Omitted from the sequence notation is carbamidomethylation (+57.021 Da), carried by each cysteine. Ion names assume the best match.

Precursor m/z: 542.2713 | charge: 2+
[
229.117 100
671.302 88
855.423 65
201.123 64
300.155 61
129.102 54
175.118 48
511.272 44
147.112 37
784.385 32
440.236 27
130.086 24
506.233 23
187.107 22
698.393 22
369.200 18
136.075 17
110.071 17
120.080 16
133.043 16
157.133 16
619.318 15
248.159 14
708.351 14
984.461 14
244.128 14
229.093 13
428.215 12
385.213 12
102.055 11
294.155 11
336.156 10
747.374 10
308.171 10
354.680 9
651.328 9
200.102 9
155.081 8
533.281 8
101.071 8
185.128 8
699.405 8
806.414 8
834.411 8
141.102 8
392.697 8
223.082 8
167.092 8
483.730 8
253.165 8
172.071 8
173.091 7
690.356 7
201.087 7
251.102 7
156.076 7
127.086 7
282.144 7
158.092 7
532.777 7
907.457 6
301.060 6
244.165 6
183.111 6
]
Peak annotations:
ion	m/z
y1 +R	175.118
y3 +GH	369.200
y4 +A	440.236
y5 +A	511.272
y6 +C	671.302
y6(2+)	336.156
y7 +L	784.385
y7(2+)	392.697
y8 +A	855.423
y8(2+)	428.215
y9 +E	984.461
b2 +VE	229.117
b3 +A	300.155
y1-17	158.092
y9-18(2+)	483.730
b3-18	282.144
a2	201.123
AL-28 internal	157.133
EA-28 internal	173.091
AL internal	185.128
AAG internal	200.102
EA internal	201.087
Imm-E	102.055
Imm-H	110.071
Imm-C(cam)	133.043
Candidates, best first: {"VEALCAAGHR": "near certain"}
Modified residues: only the fixed ones | Molecular formula: C44H74N16O14S | Calculated monoisotopic mass: 1082.5291 Da | Error: -1.0 ppm | Backbone bonds with an ion: 8 of 9 | Protein: Thymidylate kinase (DTYMK, P23919) | Location: 27-36 | Organism: Homo sapiens | Stretches of unproven order: G8-H9

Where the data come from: This sample is of Homo sapiens origin. The sample: run type: fraction series; strain: MHCC97H; material: cells; health: hepatocellular carcinoma; method: Q Exactive, data-dependent LC-MS/MS. Which fragmentation method? HCD.